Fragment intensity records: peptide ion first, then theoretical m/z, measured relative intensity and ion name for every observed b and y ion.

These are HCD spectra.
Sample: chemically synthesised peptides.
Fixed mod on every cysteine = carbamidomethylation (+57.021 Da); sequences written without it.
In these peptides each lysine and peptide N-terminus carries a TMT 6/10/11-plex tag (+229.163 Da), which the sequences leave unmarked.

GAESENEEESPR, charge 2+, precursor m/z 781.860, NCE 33
- 359.204 → 100 <y3>
- 487.271 → 50 <b3>
- 488.246 → 100 <y4>
- 860.374 → 50 <y7>
- 946.432 → 50 <b7>
- 1075.474 → 100 <b8>
- 1076.449 → 50 <y9>
- 1204.517 → 100 <b9>

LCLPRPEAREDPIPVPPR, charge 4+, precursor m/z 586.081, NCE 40
- 175.119 → 25 <y1>
- 272.172 → 3 <y2>
- 343.254 → 13 <b1>
- 369.224 → 22 <y3>
- 416.235 → 2 <y11+++>
- 435.265 → 7 <b5++>
- 441.590 → 7 <b9+++>
- 468.293 → 2 <y4>
- 483.791 → 1 <b6++>
- 484.605 → 6 <b10+++>
- 503.285 → 23 <b2>
- 522.947 → 100 <b11+++>
- 548.313 → 12 <b7++>
- 555.298 → 6 <b12+++>
- 565.346 → 33 <y5>
- 583.831 → 4 <b8++>
- 592.992 → 3 <b13+++>
- 616.369 → 11 <b3>
- 623.849 → 5 <y11++>
- 625.343 → 4 <b14+++>
- 658.366 → 3 <b15+++>
- 661.882 → 1 <b9++>
- 678.430 → 3 <y6>
- 713.422 → 2 <b4>
- 726.403 → 2 <b10++>
- 736.896 → 3 <y13++>
- 775.482 → 74 <y7>
- 783.917 → 3 <b11++>

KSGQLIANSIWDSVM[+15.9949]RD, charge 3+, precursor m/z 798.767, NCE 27
- 366.244 → 7 <b3++>
- 430.274 → 19 <b4++>
- 486.816 → 67 <b5++>
- 543.358 → 100 <b6++>
- 578.876 → 71 <b7++>
- 623.282 → 57 <y5>
- 635.898 → 48 <b8++>
- 679.414 → 67 <b9++>
- 735.956 → 71 <b10++>
- 738.309 → 19 <y6>
- 828.995 → 17 <b11++>
- 886.509 → 81 <b12++>
- 924.388 → 45 <y7>
- 930.025 → 7 <b13++>
- 972.624 → 10 <b5>
- 1037.472 → 14 <y8>
- 1124.504 → 12 <y9>
- 1238.547 → 14 <y10>
- 1309.584 → 21 <y11>

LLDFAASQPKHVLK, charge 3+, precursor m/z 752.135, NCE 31
- 343.254 → 100 <b1>
- 376.276 → 100 <y1>
- 571.365 → 100 <b3>
- 590.403 → 100 <y6++>
- 842.519 → 100 <y11++>

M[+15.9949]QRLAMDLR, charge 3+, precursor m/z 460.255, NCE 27
- 175.119 → 5 <y1>
- 288.203 → 91 <y2>
- 331.186 → 2 <b3++>
- 488.767 → 1 <b6++>
- 501.779 → 1 <y8++>
- 534.270 → 2 <y4>
- 546.281 → 100 <b7++>
- 602.823 → 3 <b8++>
- 605.308 → 3 <y5>
- 718.392 → 2 <y6>

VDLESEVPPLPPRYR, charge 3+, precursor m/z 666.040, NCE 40
- 175.119 → 27 <y1>
- 296.172 → 1 <y4++>
- 329.239 → 15 <b1>
- 338.182 → 5 <y2>
- 344.698 → 27 <y5++>
- 401.240 → 5 <y6++>
- 444.266 → 44 <b2>
- 449.767 → 22 <y7++>
- 498.293 → 49 <y8++>
- 547.827 → 5 <y9++>
- 557.350 → 28 <b3>
- 591.336 → 8 <y4>
- 655.864 → 2 <y11++>
- 686.392 → 48 <b4>
- 688.389 → 39 <y5>
- 773.424 → 46 <b5>
- 776.928 → 5 <y13++>
- 801.473 → 9 <y6>
- 834.441 → 2 <y14++>
- 898.526 → 35 <y7>
- 902.467 → 100 <b6>
- 911.501 → 2 <b14++>
- 995.578 → 31 <y8>
- 1001.535 → 25 <b7>
- 1094.647 → 2 <y9>
- 1310.722 → 1 <y11>

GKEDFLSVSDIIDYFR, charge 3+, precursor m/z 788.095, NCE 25
- 444.763 → 100 <b4++>
- 485.251 → 33 <y3>
- 768.919 → 33 <b10++>
- 939.517 → 67 <b13++>

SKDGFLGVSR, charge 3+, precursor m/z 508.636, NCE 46
- 175.119 → 100 <y1>
- 262.151 → 16 <y2>
- 317.202 → 15 <b1>
- 337.734 → 5 <b2++>
- 361.219 → 5 <y3>
- 395.247 → 67 <b3++>
- 418.241 → 31 <y4>
- 423.758 → 51 <b4++>
- 497.292 → 67 <b5++>
- 531.325 → 19 <y5>
- 553.834 → 22 <b6++>
- 582.345 → 34 <b7++>
- 604.353 → 2 <y9++>
- 675.395 → 8 <b9++>
- 678.393 → 7 <y6>
- 735.415 → 97 <y7>
- 789.487 → 3 <b3>
- 846.509 → 3 <b4>
- 850.442 → 12 <y8>
- 993.577 → 3 <b5>

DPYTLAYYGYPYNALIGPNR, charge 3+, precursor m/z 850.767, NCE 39
- 175.119 → 12 <y1>
- 289.162 → 4 <y2>
- 345.197 → 42 <b1>
- 386.215 → 11 <y3>
- 442.250 → 6 <b2>
- 443.236 → 51 <y4>
- 556.320 → 27 <y5>
- 557.804 → 2 <y10++>
- 605.313 → 19 <b3>
- 669.404 → 16 <y6>
- 706.361 → 59 <b4>
- 740.441 → 12 <y7>
- 819.445 → 51 <b5>
- 854.484 → 22 <y8>
- 890.482 → 100 <b6>
- 1017.548 → 14 <y9>
- 1053.545 → 32 <b7>
- 1114.600 → 80 <y10>
- 1216.609 → 6 <b8>
- 1273.630 → 13 <b9>
- 1277.664 → 7 <y11>
- 1334.685 → 20 <y12>
- 1436.694 → 2 <b10>
- 1497.749 → 5 <y13>

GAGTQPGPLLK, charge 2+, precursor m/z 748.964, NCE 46
- 287.192 → 50 <b1>
- 358.229 → 46 <b2>
- 376.276 → 100 <y1>
- 415.250 → 63 <b3>
- 489.360 → 44 <y2>
- 516.298 → 73 <b4>
- 644.357 → 69 <b5>
- 699.497 → 17 <y4>
- 741.409 → 10 <b6>
- 798.431 → 12 <b7>
- 853.571 → 30 <y6>